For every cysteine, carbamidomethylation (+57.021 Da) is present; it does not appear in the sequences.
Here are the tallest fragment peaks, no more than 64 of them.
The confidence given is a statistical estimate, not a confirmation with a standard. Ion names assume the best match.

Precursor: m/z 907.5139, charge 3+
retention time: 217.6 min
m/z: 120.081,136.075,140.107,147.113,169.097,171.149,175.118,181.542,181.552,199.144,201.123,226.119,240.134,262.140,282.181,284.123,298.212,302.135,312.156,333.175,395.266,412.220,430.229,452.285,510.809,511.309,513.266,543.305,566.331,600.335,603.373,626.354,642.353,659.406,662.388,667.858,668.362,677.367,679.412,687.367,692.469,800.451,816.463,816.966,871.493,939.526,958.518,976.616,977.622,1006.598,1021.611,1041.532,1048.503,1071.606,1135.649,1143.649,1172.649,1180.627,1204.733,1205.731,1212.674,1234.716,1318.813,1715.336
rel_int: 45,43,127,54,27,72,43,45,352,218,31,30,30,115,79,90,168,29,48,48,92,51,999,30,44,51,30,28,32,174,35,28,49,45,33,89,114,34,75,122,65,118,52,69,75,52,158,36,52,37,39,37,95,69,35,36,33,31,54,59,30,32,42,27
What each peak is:
147.113  y1
262.140  y2
333.175  y3
430.229  y4
600.335  y6
687.367  y7
800.451  y8
871.493  y9
958.518  y10
1071.606  y11
199.144  b2
298.212  b3
395.266  b4
692.469  b6
976.616  b9
1204.733  b11
659.406  b12^2+
412.220  y4-18
816.463  b15-18^2+
171.149  a2
169.097  internal PA
201.123  internal LS
282.181  internal PK[Propionyl]
284.123  internal PAD
452.285  internal PK[Propionyl]IG
566.331  internal PK[Propionyl]IGN
679.412  internal PK[Propionyl]IGNI
816.966  b15-18^2+ isotope
1205.731  b11 isotope
First choice: VVVPK[Propionyl]IGNILDLCTALSALSGIPADK (0.90)
Mods: propionylation on K5
Elemental formula: C122H210N30O37S
Calculated monoisotopic mass: 2719.5194 Da
Error: +0.2 ppm
Source protein: Ubiquitin carboxyl-terminal hydrolase 15 (USP15, Q9Y4E8)
Protein positions: 494-519

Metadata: Species listed for the study: Escherichia coli and Homo sapiens. Recorded for this sample: strain: A549; material: cells; treatment: 4% formaldehyde fixation; dose: 1 mM labeling reagent; time: 30 min labeling; medium: Ham's F-12K with 10% FBS. Peptides were generated by digestion with trypsin. MS2 spectra: HCD, acquired on Orbitrap Eclipse.